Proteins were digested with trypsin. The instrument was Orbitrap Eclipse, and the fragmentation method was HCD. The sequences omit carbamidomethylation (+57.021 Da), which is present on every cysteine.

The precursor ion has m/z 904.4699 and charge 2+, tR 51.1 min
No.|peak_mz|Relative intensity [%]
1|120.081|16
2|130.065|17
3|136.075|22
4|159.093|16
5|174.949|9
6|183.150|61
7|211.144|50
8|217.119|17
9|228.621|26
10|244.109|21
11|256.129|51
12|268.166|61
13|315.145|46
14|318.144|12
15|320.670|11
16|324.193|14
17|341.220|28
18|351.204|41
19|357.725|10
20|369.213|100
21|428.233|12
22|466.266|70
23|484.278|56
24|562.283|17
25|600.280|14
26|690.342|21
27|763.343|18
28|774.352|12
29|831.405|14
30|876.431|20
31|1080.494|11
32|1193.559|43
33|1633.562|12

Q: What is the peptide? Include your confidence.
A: WGALGDYLSFTIPLGTP (99%)

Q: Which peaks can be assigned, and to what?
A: 369.213 y4-H2O; 466.266 y5-H2O; 183.150 IP-CO internal; 268.166 PLG internal; 484.278 y5; 256.129 y3-H2O; 211.144 IP internal; 315.145 b3; 1193.559 b11-H2O; 136.075 imm Y; 244.109 b2; 876.431 b8; 763.343 b7; 217.119 y2; 120.081 imm F; 159.093 imm W; 600.280 b6; 428.233 b4

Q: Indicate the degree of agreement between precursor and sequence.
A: Taking 904.4669 as the calculated m/z, the error equals +3.3 ppm.

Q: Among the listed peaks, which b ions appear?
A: b2, b3, b4, b6, b7 and b8.

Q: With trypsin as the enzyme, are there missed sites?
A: No, none.